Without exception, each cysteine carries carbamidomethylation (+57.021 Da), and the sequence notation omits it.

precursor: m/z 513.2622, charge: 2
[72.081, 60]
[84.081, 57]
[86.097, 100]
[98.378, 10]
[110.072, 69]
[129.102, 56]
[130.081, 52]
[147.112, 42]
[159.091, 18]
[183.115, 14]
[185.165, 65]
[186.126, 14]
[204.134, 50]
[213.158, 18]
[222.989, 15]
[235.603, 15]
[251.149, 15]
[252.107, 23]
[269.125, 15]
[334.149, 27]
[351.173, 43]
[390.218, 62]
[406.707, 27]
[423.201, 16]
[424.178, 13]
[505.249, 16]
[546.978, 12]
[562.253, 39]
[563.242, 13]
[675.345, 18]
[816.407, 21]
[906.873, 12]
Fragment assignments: y1 (147.11), y2 (204.13), y3 (390.22), y4 (505.25), y5 (562.25), y6 (675.35), y7^2 (406.71), b3 (351.17), y1-H2O (129.10), b3-NH3 (334.15), a2 (186.13), int(HL) (251.15), int(NH) (252.11), int(HLGD) (423.20), Imm-V (72.08), Imm-K-NH3 (84.08), Imm-L/I (86.10), Imm-H (110.07), Imm-W (159.09)
ID: VNHLGDWGK
ID confidence: firm
Elemental formula: C46H68N14O13; Monoisotopic mass: 1024.5090 Da; Error: +0.8 ppm; Intensity explained: 73%; Backbone bonds with an ion: 7 of 8; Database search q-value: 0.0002; Organism: Streptococcus pneumoniae; Precursor neutral mass: 1024.510 Da; Residues the ladder does not order: V1-N2

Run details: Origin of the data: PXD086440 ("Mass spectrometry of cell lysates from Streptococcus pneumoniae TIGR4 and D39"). Organisms in this study: Streptococcus pneumoniae TIGR4 and Streptococcus pneumoniae D39. Sample details: strain: D39; genotype: wild type; material: cell lysate; extract: size-exclusion fractions 4-5, >10 kDa, SDS-PAGE band. The protease used was trypsin. Instrument | Q Exactive HF.